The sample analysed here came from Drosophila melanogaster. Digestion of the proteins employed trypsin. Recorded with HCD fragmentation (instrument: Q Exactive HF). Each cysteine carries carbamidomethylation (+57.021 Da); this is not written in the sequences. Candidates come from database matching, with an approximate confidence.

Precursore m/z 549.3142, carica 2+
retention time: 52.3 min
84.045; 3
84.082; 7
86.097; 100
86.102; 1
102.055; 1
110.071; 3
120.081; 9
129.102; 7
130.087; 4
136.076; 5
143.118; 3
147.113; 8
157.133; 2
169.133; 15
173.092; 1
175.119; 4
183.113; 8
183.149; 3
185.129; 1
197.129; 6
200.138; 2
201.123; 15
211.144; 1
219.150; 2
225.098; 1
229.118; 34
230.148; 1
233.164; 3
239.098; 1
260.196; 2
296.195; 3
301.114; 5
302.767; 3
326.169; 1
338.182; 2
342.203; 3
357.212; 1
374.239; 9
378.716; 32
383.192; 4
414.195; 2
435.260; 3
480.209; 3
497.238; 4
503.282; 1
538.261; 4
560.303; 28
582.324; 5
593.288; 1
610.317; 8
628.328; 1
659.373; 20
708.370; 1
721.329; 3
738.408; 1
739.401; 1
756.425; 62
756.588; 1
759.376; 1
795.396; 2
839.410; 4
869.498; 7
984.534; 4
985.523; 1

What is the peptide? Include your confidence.
LDLPVGENLK
ID confidence: high
Could also be: none

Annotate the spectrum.
147.113 -> y1; 260.196 -> y2; 374.239 -> y3; 503.282 -> y4; 560.303 -> y5; 659.373 -> y6; 756.425 -> y7; 378.716 -> y7²⁺; 435.260 -> y8²⁺; 984.534 -> y9; 229.118 -> b2; 342.203 -> b3; 129.102 -> y1-H2O; 130.087 -> y1-NH3; 357.212 -> y3-NH3; 738.408 -> y7-H2O; 739.401 -> y7-NH3; 201.123 -> a2; 169.133 -> int. PV-CO; 183.149 -> int. LP-CO; 197.129 -> int. PV; 211.144 -> int. LP; 301.114 -> int. GEN; 326.169 -> int. DLP; 383.192 -> int. PVGE; 414.195 -> int. GENL; 497.238 -> int. PVGEN; 610.317 -> int. PVGENL; 84.045 -> imm. E-H2O; 84.082 -> imm. K-NH3; 86.097 -> imm. L/I; 102.055 -> imm. E

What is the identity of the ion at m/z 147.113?
m/z 147.113 is identified as y1, representing the last residue (K), charge 1+.

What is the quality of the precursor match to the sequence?
Calculated m/z: 549.3137; error: +0.9 ppm.